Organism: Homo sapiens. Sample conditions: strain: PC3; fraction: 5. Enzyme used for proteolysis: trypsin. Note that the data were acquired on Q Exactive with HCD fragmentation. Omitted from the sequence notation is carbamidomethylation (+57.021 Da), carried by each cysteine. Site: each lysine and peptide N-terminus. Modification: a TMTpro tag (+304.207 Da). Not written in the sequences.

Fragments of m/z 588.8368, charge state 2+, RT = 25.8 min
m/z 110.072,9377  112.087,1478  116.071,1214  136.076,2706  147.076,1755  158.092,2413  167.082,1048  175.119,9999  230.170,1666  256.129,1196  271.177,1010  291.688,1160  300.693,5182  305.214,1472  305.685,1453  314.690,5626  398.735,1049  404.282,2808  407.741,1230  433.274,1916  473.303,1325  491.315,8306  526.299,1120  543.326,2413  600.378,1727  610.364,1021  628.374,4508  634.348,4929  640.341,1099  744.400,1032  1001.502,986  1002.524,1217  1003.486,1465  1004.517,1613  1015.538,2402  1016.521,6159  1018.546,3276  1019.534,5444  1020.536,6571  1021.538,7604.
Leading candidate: QSNPSALR, 45%; something else, 55%
Ions assigned: 112.087: immonium R-NH3 | 158.092: y1-NH3 | 175.119: y1 | 256.129: int(PSA) | 271.177: y2-NH3 | 305.214: intact tag | 433.274: b1 | 526.299: y5-NH3 | 543.326: y5 | 634.348: b3 | 640.341: y6-NH3 | 744.400: y7